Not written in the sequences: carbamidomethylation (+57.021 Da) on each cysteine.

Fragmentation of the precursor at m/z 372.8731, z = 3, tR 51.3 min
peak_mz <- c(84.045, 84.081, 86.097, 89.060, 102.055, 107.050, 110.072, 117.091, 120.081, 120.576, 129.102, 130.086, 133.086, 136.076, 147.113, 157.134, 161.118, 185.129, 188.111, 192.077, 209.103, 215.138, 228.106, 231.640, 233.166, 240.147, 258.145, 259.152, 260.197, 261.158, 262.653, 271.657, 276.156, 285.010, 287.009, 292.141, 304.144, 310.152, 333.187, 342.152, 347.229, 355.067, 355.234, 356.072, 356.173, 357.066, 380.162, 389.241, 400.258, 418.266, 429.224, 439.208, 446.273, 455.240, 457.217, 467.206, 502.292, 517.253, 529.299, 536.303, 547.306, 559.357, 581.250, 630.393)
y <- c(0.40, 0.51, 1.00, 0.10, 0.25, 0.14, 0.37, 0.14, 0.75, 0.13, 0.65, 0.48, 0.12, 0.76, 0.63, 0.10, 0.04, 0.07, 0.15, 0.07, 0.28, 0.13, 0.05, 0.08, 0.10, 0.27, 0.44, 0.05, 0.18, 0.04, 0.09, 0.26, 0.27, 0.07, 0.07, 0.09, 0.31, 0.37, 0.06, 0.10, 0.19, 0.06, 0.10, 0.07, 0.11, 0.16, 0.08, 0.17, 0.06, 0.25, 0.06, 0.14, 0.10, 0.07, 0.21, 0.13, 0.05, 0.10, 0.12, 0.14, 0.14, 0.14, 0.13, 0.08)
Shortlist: {"TAHFIEASLK": "confident, 99%"}
Mass error: -0.0 ppm
Intensity explained: 53%
Bond coverage: 7 of 9
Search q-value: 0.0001
Measured neutral mass: 1115.597 Da
Fragment matches:
y1 +K 147.113
y2 +L 260.197
y3 +S 347.229
y4 +A 418.266
y5 +E 547.306
b3 +TAH 310.152
b4 +F 457.217
y1-H2O 129.102
y1-NH3 130.086
y4-H2O 400.258
y5-H2O 529.299
b3-H2O 292.141
b4-H2O 439.208
a4 429.224
AHF internal 356.173
Imm-E-H2O 84.045
Imm-K-NH3 84.081
Imm-L/I 86.097
Imm-E 102.055
Imm-H 110.072
Imm-F 120.081

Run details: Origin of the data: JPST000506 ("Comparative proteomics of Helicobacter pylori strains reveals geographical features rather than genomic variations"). Conditions of this sample: organism: Helicobacter pylori. Cleaved with trypsin.